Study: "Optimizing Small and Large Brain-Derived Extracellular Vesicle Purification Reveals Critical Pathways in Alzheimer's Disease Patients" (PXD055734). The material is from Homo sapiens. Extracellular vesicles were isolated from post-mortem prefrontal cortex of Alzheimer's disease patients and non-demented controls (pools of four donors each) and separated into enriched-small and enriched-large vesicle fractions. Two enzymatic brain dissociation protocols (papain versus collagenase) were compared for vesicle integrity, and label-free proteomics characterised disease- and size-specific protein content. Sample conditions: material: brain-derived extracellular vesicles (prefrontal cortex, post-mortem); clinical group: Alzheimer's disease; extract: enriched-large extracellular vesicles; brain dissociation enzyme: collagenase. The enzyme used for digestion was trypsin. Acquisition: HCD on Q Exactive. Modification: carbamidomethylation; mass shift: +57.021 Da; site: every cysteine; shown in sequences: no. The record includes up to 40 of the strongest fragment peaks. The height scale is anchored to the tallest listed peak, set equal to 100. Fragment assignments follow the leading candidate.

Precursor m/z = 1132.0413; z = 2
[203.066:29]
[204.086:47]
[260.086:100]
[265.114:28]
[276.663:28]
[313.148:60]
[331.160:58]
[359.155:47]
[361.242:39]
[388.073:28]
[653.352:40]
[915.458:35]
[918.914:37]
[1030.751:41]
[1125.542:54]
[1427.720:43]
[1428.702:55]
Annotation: 361.242 y3, 653.352 y5, 203.066 b2, 260.086 b3, 359.155 b4, 331.160 a4
ID: SDGVYTGLSTRN(deam)QETYETLK
Assignment confidence: 55%
Alternatives: SDGVYTGLSTRNQ(deam)ETYETLK (15%)
Neutral mass: 2262.068 Da